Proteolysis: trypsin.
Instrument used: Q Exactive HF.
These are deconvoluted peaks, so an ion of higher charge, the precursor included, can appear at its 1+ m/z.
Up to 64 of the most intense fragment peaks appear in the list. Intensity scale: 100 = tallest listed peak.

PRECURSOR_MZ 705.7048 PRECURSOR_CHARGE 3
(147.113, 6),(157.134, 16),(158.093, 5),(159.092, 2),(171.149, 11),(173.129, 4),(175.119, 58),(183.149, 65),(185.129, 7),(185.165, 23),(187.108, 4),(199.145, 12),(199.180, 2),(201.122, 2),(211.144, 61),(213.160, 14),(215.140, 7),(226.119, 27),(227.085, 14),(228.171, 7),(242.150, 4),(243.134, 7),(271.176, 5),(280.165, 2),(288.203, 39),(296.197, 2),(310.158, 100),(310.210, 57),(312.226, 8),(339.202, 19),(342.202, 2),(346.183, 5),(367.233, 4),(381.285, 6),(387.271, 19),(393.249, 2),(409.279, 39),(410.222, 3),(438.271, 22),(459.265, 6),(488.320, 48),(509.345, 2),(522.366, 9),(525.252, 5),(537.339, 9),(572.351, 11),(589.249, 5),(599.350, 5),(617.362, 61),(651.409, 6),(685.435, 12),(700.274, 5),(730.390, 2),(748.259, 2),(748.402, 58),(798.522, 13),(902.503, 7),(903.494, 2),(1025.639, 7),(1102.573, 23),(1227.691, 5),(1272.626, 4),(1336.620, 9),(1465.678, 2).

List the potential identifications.
GAPLVVIESM(+15.99)K(+226.08)METVIR
Chance of being right: 0.90

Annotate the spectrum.
183.149 int. PL-CO; 211.144 int. PL; 617.362 y5; 748.402 y6; 175.119 y1; 310.210 int. PLV; 488.320 y4; 409.279 int. PLVV; 288.203 y2; 226.119 b3; 185.165 int. LV-CO; 1102.573 y7; 438.271 b5; 339.202 b4; 387.271 y3; 213.160 int. LV; 199.145 int. VV; 171.149 int. VV-CO; 522.366 int. PLVVI; 537.339 b6; 312.226 int. LVV; 215.140 int. IE-CO; 243.134 int. IE; 651.409 int. PLVVIE; 271.176 y2-NH3; 599.350 y5-H2O; 589.249 int. SM(+15.99)K(+226.08); 158.093 y1-NH3; 173.129 int. TV-CO; 342.202 int. VIE; 730.390 y6-H2O; 509.345 a6; 201.122 int. TV; 1465.678 y10

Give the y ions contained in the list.
y1, y2, y3, y4, y5, y6, y7 and y10.